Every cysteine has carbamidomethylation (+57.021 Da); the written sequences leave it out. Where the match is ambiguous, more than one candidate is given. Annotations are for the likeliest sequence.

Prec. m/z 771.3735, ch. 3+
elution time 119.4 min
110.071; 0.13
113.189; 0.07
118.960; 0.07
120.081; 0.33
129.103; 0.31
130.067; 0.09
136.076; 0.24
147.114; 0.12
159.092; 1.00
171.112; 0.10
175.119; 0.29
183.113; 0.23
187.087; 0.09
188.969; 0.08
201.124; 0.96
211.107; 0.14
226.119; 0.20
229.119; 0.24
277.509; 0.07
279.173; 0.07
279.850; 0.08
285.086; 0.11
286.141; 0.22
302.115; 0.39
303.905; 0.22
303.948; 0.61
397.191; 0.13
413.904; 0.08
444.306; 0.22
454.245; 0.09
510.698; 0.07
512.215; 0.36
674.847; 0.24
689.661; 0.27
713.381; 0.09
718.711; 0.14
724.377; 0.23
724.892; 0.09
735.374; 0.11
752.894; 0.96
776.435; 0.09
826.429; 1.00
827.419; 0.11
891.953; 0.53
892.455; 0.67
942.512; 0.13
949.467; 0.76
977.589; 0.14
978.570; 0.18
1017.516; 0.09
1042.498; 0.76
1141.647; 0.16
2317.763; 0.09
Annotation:
175.12 → y1 +R
444.31 → y3 +LR
454.25 → y7^2
674.85 → y10^2 +FFF
724.38 → y11^2 +V
752.89 → y12^2 +G
826.43 → y13^2 +F
891.95 → y14^2 +M
949.47 → y15^2 +D
1042.50 → y16^2 +W
229.12 → b2 +EV
211.11 → b2-H2O
397.19 → b3-H2O
512.22 → b4-H2O
201.12 → a2
302.12 → int. WD
110.07 → H immonium
120.08 → F immonium
159.09 → W immonium
892.46 → y14^2 iso1
Likeliest peptide: EVWDMFGVFFFNHPDLRR (secure)
Modifications: none
Molecular formula: C110H150N28O26S
Theoretical neutral mass: 2311.0997 Da
Error: -0.4 ppm
Intensity explained: 66%
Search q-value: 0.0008
Protein: NADH dehydrogenase [ubiquinone] iron-sulfur protein 3, mitochondrial (Ndufs3, Q9DCT2)
Position in protein: 168-185

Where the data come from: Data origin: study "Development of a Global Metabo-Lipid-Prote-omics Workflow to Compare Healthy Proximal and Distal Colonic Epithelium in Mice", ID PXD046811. Sample species: Mus musculus. Sample conditions: genotype: wild type; health: healthy. The digesting enzyme was trypsin. Note that the data were acquired on Q Exactive HF-X with HCD fragmentation.